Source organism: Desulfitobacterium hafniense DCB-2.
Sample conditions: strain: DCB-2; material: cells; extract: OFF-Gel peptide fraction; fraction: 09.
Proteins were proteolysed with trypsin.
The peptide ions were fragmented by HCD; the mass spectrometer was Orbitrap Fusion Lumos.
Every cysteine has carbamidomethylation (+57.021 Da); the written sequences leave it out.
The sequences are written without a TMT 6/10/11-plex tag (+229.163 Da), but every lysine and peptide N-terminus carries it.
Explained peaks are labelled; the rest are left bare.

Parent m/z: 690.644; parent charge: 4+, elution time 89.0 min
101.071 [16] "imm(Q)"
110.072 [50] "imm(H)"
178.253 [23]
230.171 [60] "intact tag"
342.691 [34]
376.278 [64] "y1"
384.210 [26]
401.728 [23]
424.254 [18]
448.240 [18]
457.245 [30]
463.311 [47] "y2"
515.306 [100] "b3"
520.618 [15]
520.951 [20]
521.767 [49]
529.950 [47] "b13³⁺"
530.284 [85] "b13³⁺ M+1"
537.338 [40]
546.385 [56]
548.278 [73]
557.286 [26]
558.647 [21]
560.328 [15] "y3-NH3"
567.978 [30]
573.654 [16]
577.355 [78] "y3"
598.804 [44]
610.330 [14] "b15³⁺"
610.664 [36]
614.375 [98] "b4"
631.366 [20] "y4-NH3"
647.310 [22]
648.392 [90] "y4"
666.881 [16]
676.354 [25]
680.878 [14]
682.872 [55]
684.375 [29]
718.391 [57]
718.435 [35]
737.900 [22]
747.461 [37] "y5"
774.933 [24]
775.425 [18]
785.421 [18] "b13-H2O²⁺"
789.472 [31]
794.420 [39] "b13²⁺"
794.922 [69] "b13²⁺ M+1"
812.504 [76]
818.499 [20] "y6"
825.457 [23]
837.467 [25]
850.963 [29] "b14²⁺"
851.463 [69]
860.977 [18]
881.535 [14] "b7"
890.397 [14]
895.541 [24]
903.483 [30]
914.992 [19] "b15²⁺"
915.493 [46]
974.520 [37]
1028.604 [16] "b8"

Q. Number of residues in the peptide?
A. Its length is 22 residues.

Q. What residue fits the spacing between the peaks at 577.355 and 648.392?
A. Measured gap 71.037 versus residue mass 71.037: a match to alanine (A).

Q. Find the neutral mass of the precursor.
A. 2758.547 Da, i.e. (m/z − 1.00728) × 4.

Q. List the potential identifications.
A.
#1 AVDVPIGFHGHNNLQLAVANSK (confidence 0.99)

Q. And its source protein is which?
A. 4-hydroxy-2-oxovalerate aldolase (Dhaf_1245, B8G187), residues 185 to 206.

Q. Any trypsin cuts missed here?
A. There are none.